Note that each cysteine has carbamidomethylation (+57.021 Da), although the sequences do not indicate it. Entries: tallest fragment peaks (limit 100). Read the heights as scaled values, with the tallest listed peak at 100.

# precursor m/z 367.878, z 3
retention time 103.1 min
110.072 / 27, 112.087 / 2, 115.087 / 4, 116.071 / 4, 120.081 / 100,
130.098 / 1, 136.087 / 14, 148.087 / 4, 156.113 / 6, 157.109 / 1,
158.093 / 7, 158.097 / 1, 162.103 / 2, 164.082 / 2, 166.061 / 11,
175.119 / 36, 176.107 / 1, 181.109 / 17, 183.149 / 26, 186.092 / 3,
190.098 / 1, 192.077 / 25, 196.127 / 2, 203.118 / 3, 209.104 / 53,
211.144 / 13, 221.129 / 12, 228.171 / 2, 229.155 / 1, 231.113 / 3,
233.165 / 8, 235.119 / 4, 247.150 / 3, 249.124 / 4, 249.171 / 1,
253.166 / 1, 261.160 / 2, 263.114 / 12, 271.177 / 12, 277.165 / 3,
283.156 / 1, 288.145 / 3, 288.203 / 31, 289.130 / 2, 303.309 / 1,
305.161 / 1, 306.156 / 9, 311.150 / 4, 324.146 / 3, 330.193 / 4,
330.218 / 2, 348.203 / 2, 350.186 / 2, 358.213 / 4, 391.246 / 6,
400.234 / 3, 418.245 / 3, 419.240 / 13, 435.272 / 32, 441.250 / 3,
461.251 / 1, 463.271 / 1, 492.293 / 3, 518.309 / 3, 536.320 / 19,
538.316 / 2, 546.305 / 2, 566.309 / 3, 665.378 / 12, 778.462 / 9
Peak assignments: 110.072 -> immonium H; 112.087 -> immonium R-17; 120.081 -> immonium F; 157.109 -> y1-18; 158.093 -> y1-17; 175.119 -> y1; 181.109 -> a2; 183.149 -> int PL-28; 209.104 -> b2; 211.144 -> int PL; 221.129 -> int FT-28; 231.113 -> int FT-18; 233.165 -> int LF-28; 235.119 -> int HP; 249.124 -> int FT; 261.160 -> int LF; 271.177 -> y2-17; 288.145 -> b3-18; 288.203 -> y2; 306.156 -> b3; 348.203 -> int HPL; 358.213 -> int PLF; 391.246 -> a4; 418.245 -> y3-17; 419.240 -> b4; 435.272 -> y3; 518.309 -> y4-18; 536.320 -> y4; 538.316 -> a5; 566.309 -> b5; 665.378 -> y5-18; 778.462 -> y6-18
Putative peptide: AHPLFTFLR - 99%
Chemical formula: C54H80N14O11
Calculated monoisotopic mass: 1100.6131 Da
Explained intensity: 77%
Bonds covered: 7 of 8
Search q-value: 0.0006
Species: Mus musculus
Measured neutral mass: 1100.612 Da
Order not fixed by the main ion series: A1-H2

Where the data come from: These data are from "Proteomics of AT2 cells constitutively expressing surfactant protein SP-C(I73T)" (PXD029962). The biological material was derived from Mus musculus. Sample conditions: strain: C57BL/6J; material: isolated lung alveolar type 2 cells; genotype: Sftpc I73T knock-in (I73T/CreERT). Peptides were generated by digestion with trypsin. Fragmentation was carried out by HCD, with Q Exactive HF as the instrument.